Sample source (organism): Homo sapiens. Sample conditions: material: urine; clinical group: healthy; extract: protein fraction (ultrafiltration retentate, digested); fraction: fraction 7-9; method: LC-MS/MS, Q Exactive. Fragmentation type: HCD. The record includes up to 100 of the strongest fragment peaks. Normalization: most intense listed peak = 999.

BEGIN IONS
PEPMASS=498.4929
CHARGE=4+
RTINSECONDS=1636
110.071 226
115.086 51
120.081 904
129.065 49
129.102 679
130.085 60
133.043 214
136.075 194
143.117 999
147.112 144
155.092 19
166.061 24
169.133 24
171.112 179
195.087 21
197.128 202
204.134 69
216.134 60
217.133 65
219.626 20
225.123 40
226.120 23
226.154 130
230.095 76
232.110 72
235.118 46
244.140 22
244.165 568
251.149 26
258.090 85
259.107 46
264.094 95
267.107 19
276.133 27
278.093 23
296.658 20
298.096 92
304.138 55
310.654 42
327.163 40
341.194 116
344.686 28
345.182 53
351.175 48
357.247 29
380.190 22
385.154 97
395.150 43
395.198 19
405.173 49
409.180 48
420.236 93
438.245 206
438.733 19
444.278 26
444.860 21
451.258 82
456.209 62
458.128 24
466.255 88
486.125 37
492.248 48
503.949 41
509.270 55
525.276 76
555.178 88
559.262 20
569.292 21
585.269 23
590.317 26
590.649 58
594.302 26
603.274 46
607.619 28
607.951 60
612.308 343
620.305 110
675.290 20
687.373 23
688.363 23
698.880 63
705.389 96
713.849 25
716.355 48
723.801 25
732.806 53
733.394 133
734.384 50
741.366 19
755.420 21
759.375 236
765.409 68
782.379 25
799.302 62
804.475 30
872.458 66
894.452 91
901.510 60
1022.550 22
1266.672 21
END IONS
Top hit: GLPC(cam)HC(cam)PFKEGTYSLPK, 0.99
From protein: Ganglioside GM2 activator (GM2A, P17900)
Organism: Homo sapiens
Neutral mass: 1989.942 Da
Residues whose order the peaks leave open: G1-L2, P3-C4, P7-F8, G11-Y13
Fragment ions: {"imm(H)": 110.071, "imm(F)": 120.081, "y1-H2O": 129.102, "y1-NH3": 130.085, "imm(C(cam))": 133.043, "imm(Y)": 136.075, "a2": 143.117, "y1": 147.112, "b2": 171.112, "y2-H2O": 226.154, "y2": 244.165, "y3": 357.247, "int(PC(cam)H)": 395.150, "y8-H2O++": 438.733, "y4": 444.278, "int(C(cam)HC(cam))": 458.128, "int(PC(cam)HC(cam))": 555.178, "y5-NH3": 590.317, "y15+++": 607.619, "y15+++ isotope": 607.951, "y12++": 713.849, "y7": 765.409, "y13++": 782.379, "int(PC(cam)HC(cam)PF)": 799.302, "y8": 894.452, "y9": 1022.550, "y11": 1266.672}